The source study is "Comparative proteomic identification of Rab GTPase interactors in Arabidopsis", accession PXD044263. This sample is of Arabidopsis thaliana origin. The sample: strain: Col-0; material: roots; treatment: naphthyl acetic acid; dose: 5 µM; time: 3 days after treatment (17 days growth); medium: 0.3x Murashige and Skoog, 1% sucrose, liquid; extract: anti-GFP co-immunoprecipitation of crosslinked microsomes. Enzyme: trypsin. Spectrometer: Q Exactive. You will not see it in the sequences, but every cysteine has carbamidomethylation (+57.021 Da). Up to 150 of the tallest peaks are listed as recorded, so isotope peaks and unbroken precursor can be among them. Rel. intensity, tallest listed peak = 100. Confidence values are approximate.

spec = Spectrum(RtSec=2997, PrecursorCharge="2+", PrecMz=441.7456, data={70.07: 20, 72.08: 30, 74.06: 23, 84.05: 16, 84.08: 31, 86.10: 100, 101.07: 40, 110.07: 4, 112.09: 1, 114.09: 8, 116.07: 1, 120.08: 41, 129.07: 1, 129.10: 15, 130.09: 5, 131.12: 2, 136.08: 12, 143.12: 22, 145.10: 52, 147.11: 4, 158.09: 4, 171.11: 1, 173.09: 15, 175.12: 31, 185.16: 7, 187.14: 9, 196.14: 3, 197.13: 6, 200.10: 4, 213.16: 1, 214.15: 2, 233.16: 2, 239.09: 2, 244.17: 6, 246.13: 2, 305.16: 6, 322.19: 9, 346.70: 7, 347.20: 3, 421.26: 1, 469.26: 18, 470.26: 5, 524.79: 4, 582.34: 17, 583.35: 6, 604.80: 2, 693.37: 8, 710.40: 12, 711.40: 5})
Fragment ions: a1 at 74.06, imm(Q-NH3) at 84.05, imm(L/I) at 86.10, imm(Q) at 101.07, imm(R-NH3) at 112.09, imm(F) at 120.08, a2 at 145.10, y1-NH3 at 158.09, b2 at 173.09, y1 at 175.12, int AQ at 200.10, y2-NH3 at 305.16, y2 at 322.19, y3 at 469.26, y3+i at 470.26, y4 at 582.34, y4+i at 583.35, y5-NH3 at 693.37, y5 at 710.40, y5+i at 711.40
Peptide: TAQIFFR (confident)
Modifications: none
Molecular formula: C42H63N11O10
Calculated monoisotopic mass: 881.4759 Da
Intensity explained: 66%
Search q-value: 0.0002
Precursor neutral mass: 881.477 Da
Order not shown by the fragments: T1-A2